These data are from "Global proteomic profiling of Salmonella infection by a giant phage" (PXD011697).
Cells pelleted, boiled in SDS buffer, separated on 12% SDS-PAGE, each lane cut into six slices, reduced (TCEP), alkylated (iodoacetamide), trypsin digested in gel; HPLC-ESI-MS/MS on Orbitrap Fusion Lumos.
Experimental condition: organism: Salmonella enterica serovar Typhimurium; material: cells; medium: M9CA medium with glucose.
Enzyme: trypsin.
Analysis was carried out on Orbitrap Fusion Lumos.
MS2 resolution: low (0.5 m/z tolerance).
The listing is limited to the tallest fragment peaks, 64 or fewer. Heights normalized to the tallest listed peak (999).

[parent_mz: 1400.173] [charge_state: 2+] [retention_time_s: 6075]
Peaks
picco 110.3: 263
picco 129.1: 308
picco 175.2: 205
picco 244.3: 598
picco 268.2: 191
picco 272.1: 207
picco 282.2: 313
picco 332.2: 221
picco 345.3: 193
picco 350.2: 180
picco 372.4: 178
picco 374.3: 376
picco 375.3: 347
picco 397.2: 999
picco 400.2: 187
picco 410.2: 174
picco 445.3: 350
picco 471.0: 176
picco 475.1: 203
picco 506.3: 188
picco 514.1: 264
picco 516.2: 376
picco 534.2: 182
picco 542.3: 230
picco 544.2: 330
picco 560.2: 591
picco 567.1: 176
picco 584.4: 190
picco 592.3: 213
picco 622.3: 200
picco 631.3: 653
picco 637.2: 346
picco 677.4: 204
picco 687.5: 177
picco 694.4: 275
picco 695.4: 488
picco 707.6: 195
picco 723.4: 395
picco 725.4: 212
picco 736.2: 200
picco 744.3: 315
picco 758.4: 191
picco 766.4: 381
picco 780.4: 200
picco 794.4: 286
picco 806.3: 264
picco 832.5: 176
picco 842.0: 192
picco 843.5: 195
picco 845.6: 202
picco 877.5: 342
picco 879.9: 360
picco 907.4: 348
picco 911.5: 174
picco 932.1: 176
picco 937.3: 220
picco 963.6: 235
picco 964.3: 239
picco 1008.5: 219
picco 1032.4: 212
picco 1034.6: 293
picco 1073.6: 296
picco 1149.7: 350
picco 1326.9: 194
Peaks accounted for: 244.3: y(2) +PK, 637.2: y(5) +M[+15.9949]DM, 736.2: y(6) +V, 963.6: y(8) +NL, 1034.6: y(9) +A, 1149.7: y(10) +D, 374.3: b(3) +YPL, 445.3: b(4) +A, 560.2: b(5) +D, 723.4: b(6) +Y, 794.4: b(7) +A, 907.4: b(8) +L, 1008.5: b(9) +T, 129.1: y(1)-H2O, 832.5: y(7)-NH3, 542.3: b(5)-H2O, 695.4: a(6), 766.4: a(7)
Peptide matches:
1. YPLADYALTPDM[+15.9949]AIVDANLVM[+15.9949]DMPK, likely, 65%
2. YPLADYALTPDM[+15.9949]AIVDANLVMDM[+15.9949]PK, long shot, 35%
Same sequence; the site is what is uncertain.